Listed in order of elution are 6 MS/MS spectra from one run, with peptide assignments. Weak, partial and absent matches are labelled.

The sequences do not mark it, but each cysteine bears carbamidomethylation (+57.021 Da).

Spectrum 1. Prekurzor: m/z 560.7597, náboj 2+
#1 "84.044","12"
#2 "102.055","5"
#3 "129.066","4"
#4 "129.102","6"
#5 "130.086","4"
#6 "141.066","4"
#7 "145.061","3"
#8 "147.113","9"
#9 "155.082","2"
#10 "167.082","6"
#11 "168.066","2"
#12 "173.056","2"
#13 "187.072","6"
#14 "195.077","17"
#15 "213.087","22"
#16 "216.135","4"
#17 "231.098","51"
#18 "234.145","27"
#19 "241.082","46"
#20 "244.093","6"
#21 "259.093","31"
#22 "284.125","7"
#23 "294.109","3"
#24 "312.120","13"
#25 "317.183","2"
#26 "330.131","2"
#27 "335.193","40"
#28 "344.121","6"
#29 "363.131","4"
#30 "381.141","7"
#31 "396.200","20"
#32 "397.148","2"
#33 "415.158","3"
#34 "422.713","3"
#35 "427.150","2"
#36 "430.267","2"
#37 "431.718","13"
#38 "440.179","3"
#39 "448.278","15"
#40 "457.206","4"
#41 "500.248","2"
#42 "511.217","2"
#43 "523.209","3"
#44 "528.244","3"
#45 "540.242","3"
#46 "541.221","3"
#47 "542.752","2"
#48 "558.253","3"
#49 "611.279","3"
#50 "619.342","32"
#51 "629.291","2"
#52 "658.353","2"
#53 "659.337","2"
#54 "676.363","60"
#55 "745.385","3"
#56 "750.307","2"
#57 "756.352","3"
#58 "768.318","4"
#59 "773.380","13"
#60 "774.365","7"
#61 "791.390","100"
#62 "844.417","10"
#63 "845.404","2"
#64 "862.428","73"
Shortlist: no reliable match

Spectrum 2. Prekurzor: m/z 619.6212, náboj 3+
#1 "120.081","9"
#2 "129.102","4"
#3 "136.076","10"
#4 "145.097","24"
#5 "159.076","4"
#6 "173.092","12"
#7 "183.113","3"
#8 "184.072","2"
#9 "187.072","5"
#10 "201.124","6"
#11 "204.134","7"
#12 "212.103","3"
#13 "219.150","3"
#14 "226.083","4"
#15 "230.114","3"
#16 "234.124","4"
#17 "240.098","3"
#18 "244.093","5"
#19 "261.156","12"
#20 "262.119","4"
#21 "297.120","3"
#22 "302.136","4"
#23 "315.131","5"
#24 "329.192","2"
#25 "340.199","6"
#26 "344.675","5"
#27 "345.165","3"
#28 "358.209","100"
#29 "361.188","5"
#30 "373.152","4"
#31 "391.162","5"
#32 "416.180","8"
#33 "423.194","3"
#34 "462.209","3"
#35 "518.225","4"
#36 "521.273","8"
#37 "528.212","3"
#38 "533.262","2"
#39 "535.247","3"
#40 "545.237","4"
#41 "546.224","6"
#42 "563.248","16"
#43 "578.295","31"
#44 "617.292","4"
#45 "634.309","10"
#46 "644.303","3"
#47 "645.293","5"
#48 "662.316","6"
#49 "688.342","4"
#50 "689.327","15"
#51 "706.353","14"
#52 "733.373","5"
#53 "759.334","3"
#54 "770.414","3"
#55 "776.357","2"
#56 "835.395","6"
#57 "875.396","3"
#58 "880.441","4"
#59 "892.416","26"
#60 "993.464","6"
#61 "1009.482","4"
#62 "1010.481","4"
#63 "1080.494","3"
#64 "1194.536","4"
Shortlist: not identified
Seems to contain ions of: TAENFVNSTGEQGYPGGK/3 at m/z 619.29, with b2 173.092, y2 204.134, y3 261.156, b3 302.136, y4 358.209, b4 416.180, y5 521.273, b5 563.248, y6 578.295, b6 662.316, y7 706.353, b7 776.357, y8 835.395, y9 892.416, y10 993.464, y11 1080.494, y12 1194.536

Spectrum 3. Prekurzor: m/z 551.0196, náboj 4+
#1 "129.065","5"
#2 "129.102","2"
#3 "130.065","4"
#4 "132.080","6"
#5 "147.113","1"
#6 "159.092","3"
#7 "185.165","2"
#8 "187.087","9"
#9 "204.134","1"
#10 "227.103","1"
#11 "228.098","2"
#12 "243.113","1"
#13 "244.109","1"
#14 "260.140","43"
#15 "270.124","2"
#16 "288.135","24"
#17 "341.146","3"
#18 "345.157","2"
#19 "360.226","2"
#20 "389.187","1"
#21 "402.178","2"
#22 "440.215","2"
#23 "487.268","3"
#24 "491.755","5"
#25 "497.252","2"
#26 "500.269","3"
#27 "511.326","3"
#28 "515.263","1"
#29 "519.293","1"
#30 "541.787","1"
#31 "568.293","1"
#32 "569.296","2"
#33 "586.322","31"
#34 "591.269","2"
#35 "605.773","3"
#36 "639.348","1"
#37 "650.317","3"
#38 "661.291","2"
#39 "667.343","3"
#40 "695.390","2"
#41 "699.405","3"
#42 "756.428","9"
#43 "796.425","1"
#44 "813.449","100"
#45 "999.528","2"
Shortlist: no peptide assigned
Seems to contain ions of: TWGGLPENVK/2 at m/z 550.79, with y1 147.113, b2 288.135, b3 345.157, y3 360.226, b4 402.178, b5 515.263, y5 586.322, y6 699.405, y7 756.428, y8 813.449, y9 999.528

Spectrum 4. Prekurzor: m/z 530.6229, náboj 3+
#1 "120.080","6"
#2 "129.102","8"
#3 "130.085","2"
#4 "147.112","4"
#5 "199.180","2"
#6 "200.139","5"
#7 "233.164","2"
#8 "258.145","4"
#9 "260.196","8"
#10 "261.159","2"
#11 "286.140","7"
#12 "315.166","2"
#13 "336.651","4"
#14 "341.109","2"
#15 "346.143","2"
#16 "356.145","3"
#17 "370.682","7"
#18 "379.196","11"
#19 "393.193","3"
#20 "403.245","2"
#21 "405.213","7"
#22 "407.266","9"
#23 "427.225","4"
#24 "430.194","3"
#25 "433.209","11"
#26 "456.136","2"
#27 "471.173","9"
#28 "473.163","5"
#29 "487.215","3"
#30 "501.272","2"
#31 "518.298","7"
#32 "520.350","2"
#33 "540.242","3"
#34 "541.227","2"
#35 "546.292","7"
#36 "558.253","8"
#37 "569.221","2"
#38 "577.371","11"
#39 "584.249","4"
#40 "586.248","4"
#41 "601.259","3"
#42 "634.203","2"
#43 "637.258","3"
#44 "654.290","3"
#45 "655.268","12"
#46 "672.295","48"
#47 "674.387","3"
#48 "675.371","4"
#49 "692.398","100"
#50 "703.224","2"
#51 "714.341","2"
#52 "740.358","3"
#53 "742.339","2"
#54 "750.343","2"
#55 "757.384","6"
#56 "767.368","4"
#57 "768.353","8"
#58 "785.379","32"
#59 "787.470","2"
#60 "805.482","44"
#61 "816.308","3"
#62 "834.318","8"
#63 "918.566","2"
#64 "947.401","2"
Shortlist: not identified

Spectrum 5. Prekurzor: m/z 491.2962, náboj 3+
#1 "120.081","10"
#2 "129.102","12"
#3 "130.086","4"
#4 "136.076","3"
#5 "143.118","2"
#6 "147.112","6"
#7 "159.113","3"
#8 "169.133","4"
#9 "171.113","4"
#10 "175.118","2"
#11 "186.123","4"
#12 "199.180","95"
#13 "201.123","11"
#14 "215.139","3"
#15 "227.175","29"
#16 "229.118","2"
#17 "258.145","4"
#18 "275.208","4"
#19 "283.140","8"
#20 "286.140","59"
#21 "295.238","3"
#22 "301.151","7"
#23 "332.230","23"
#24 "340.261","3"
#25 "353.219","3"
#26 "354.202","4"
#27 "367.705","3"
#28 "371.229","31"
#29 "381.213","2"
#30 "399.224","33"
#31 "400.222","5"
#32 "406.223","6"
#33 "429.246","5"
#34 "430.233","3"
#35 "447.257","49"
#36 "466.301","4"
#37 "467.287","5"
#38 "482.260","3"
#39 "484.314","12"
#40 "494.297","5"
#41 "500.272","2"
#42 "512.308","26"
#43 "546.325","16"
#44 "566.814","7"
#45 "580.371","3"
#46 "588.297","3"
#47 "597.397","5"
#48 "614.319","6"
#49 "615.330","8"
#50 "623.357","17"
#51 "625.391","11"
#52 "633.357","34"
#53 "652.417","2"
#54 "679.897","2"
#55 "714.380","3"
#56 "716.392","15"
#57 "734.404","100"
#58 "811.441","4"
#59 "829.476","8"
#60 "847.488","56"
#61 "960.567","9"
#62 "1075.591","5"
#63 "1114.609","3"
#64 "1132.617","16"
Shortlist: no confident match

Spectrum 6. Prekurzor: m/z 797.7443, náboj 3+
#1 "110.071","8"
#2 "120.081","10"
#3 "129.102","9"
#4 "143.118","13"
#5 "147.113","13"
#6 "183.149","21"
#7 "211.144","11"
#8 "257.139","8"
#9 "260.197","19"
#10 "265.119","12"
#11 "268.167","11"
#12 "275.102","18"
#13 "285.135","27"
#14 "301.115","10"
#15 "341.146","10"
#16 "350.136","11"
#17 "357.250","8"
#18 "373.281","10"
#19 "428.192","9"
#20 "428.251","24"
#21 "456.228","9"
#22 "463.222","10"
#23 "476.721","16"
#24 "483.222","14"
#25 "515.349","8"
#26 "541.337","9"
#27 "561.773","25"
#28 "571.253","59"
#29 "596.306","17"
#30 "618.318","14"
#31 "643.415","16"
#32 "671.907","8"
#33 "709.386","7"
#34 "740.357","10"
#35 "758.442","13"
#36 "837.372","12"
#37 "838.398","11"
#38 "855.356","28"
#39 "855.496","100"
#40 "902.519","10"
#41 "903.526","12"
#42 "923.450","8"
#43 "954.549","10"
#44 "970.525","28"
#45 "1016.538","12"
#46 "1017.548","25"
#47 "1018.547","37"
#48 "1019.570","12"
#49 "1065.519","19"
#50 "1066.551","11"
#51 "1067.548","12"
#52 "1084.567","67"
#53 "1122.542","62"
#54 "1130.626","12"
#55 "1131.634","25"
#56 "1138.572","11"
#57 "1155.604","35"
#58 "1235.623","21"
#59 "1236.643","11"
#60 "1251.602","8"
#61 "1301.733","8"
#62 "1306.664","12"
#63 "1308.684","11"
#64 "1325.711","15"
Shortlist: none found
Seems to contain ions of: FHPGGPFDPLGLANDPDQAAILK/3 at m/z 797.41, with y1 147.113, y2 260.197, b2 285.135, y3 373.281, y6 643.415, y7 758.442, y8 855.496, y9 970.525, b10 1065.519, y10 1084.567, b11 1122.542, y11 1155.604, b12 1235.623, b13 1306.664, y13 1325.711

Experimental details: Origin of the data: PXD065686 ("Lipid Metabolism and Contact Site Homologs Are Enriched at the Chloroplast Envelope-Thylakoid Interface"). Sample origin: Lathyrus oleraceus. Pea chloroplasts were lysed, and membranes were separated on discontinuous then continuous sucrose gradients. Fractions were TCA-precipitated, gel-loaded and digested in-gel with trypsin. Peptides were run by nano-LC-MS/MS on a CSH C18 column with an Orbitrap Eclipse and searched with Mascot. Recorded for this sample: material: chloroplast membrane fraction; extract: sucrose gradient membrane fraction, in-gel tryptic digest. Protein cleavage by trypsin. Mass spectrometer: Orbitrap Eclipse.